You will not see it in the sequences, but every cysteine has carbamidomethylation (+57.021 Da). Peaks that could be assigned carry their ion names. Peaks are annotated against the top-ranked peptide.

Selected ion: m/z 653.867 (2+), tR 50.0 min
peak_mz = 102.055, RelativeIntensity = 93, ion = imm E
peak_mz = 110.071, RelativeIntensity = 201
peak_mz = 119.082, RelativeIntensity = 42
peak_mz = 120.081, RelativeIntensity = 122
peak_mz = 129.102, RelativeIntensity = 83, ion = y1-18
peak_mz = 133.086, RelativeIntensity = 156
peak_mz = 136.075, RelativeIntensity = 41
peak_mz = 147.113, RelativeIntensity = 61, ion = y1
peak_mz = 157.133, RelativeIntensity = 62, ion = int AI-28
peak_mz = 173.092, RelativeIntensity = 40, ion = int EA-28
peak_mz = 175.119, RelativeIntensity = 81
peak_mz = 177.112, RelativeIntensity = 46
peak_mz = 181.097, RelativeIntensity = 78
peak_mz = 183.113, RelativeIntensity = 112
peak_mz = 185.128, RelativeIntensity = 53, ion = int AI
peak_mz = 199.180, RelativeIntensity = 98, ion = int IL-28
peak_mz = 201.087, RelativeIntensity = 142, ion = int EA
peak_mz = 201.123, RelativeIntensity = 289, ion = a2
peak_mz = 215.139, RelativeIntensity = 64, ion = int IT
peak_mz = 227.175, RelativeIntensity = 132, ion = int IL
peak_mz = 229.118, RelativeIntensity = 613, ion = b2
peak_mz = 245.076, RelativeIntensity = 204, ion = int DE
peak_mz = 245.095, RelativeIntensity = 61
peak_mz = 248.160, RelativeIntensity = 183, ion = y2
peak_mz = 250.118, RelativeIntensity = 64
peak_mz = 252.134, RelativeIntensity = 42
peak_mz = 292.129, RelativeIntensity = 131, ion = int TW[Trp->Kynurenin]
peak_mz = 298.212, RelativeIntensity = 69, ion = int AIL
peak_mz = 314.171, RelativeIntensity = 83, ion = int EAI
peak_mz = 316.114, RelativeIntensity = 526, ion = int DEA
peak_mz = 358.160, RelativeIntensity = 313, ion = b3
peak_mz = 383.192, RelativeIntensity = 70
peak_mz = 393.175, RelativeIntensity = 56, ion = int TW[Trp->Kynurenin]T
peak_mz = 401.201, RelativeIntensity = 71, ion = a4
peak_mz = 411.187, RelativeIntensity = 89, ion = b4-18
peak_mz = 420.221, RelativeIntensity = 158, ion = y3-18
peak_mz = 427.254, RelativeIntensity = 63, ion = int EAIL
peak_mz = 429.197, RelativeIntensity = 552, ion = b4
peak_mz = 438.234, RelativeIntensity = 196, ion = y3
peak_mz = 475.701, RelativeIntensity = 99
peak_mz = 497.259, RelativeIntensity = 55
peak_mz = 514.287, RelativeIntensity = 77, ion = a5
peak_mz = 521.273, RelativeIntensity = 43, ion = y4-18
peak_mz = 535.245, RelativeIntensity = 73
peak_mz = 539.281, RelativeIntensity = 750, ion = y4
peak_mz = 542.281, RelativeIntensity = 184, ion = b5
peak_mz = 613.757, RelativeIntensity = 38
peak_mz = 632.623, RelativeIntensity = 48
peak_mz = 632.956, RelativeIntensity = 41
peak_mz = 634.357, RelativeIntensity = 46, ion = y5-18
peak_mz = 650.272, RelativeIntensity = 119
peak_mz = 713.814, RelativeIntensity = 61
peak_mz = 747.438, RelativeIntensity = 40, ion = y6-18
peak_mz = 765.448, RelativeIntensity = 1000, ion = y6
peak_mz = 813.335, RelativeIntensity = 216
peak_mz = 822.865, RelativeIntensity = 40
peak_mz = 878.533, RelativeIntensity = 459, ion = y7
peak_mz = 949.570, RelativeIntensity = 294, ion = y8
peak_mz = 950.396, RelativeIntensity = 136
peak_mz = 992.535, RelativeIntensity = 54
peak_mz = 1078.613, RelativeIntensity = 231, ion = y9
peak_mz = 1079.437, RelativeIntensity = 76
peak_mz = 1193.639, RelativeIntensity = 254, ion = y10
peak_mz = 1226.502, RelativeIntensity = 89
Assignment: IDEAILITW[Trp->Kynurenin]TK
How sure: probable
Modified residues: oxidation to kynurenine on W9 | Chemical formula: C60H99N13O19 | Monoisotopic mass: 1305.7180 Da | Share of listed intensity explained: 78% | Bond coverage: 9 of 10 | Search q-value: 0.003 | Taxon: Homo sapiens | Measured neutral mass: 1305.719 Da | Residues whose order the peaks leave open: none

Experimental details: The sample is from Homo sapiens. Sample details: material: right atrium biopsy; clinical group: mitral valve regurgitation; fraction: 1. The proteins had been digested by trypsin. The mass spectrometer used was Q Exactive, with HCD as the fragmentation method.